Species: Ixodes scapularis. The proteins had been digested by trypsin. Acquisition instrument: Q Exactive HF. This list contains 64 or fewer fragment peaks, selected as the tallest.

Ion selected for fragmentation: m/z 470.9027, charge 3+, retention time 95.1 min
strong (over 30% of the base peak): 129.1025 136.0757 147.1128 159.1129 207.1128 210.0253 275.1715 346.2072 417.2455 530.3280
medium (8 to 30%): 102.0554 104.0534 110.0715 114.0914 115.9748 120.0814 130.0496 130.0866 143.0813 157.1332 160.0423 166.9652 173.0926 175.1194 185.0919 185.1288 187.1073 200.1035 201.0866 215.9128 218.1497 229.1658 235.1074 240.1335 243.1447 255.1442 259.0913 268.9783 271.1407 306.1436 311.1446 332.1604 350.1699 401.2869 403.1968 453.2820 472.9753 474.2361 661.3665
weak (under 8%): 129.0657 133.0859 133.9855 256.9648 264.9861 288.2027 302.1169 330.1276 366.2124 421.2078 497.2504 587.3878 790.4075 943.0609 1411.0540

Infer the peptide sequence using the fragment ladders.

The precursor ion (m/z 470.9027, charge 3+) has a neutral mass of 1409.686 Da.

y-ion ladder, read starting at the C-terminus, from H2O plus a proton (19.018):
y1 147.1128: +128.0950 = K
y2 218.1497: +71.0369 = A
y3 275.1715: +57.0218 = G
y4 346.2072: +71.0357 = A
y5 417.2455: +71.0383 = A
y6 530.3280: +113.0825 = L/I
y7 661.3665: +131.0385 = M
y8 790.4075: +129.0410 = E
Subtracting the last y ion from MH+: 620.29 = a gap, left open

Starting from a proton (1.007), the b series reads from the N-terminus:
b2 187.1073: +186.1000 = perhaps S + V (order unknown)
b3 350.1699: +163.0626 = Y
b4 421.2078: +71.0379 = A

From b 421.2078, y 790.4075 and the neutral mass: 200.09 = perhaps A + E (order unknown)

Result: (186.1000 Da)YA(200.09 Da)EMLAAGAK, incomplete where a mass is shown. L is written for L/I.

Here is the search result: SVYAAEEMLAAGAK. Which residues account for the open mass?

- SV: calculated 186.100, observed 186.1000
- AE: calculated 200.080, observed 200.09
Peptide mass: 1409.686 Da (calculated).

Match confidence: 0.99
Assigned peaks: {"147.1128": "y1", "218.1497": "y2", "275.1715": "y3", "346.2072": "y4", "417.2455": "y5", "530.3280": "y6", "661.3665": "y7", "790.4075": "y8", "187.1073": "b2", "350.1699": "b3", "421.2078": "b4", "129.1025": "y1-H2O", "130.0866": "y1-NH3", "332.1604": "b3-H2O", "403.1968": "b4-H2O", "474.2361": "b5-H2O", "159.1129": "a2", "129.0657": "int AG", "143.0813": "int AA", "157.1332": "int LA-CO", "173.0926": "int AE-CO", "185.1288": "int LA", "200.1035": "int AAG", "201.0866": "int AE", "207.1128": "int YA-CO", "235.1074": "int YA", "259.0913": "int EE", "271.1407": "int AAGA", "306.1436": "int YAA", "330.1276": "int AEE", "102.0554": "imm E", "104.0534": "imm M", "136.0757": "imm Y"}